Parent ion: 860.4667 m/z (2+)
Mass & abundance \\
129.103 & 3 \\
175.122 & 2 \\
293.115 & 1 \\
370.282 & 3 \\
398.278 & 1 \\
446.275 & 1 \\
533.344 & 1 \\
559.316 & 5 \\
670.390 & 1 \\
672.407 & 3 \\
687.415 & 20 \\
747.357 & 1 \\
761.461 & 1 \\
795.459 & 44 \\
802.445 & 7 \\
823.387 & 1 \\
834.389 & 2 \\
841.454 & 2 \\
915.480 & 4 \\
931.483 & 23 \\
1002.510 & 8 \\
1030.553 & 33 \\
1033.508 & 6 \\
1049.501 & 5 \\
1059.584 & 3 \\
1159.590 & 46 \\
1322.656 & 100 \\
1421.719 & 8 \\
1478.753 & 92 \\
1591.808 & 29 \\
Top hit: KLGVYEVEDQITAVR
Confidence in the match: 99%
Formula: C76H126N20O25
Calculated mass: 1718.9203 Da
Intensity explained: 82%
Neutral mass: 1718.919 Da
Order not fixed by the main ion series: Q10-I11, T12-V14
Matched peaks: [(175.12, "y1+"), (446.28, "y4+"), (687.42, "y6+"), (802.45, "y7+"), (931.48, "y8+"), (1030.55, "y9+"), (1159.59, "y10+"), (1322.66, "y11+"), (1421.72, "y12+"), (1478.75, "y13+"), (1591.81, "y14+"), (398.28, "b4+"), (1033.51, "b9+"), (670.39, "y6-NH3+"), (370.28, "a4+"), (293.12, "internal-YE")]

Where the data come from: The proteins were cleaved with trypsin.